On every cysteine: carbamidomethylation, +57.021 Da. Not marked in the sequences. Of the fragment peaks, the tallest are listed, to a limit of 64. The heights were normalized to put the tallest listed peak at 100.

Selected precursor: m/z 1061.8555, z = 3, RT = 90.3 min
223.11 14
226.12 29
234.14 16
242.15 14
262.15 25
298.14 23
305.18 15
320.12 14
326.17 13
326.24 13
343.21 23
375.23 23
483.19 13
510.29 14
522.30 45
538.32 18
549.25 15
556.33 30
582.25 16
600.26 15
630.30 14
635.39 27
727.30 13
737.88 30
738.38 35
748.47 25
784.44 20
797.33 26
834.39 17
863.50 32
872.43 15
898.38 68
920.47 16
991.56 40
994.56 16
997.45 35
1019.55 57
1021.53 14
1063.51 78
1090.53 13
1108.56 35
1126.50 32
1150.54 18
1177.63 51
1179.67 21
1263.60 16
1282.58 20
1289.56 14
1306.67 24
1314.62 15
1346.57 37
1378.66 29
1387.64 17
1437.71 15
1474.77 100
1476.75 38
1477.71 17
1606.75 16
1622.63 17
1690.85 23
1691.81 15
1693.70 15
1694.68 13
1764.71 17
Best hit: VLITEIDPIIALQAAM[Oxidation]EGYEVTTM[Oxidation]DEASK (prob. 0.90)
Modified residues: oxidation on M16 and oxidation on M24; Chemical formula: C138H227N31O50S2; Share of listed intensity explained: 32%; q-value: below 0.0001; Precursor neutral mass: 3182.545 Da; Residues the ladder does not order: V1-I3, T4-E5, I6-D7, P8-I9, I10-Q13, M16-E17, T23-M24, D25-E26, S28-K29
Peak identities:
  234.14 y2
  305.18 y3
  549.25 y5
  797.33 y7
  898.38 y8
  997.45 y9
  1126.50 y10
  1289.56 y11
  1346.57 y12
  1622.63 y14
  1693.70 y15
  1764.71 y16
  1314.62 y24++
  326.24 b3
  556.33 b5
  784.44 b7
  994.56 b9
  834.39 y8-CH4SO
  1282.58 y12-CH4SO
  1477.71 y27-NH3++
  538.32 b5-H2O
  863.50 b8-H2O
  326.17 internal IDP

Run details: Species sampled: Nasonia vitripennis. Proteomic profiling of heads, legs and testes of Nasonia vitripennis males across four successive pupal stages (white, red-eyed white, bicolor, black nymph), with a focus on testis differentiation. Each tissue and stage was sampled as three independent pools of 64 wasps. The digest was prepared with trypsin. Spectra were acquired on Q Exactive HF.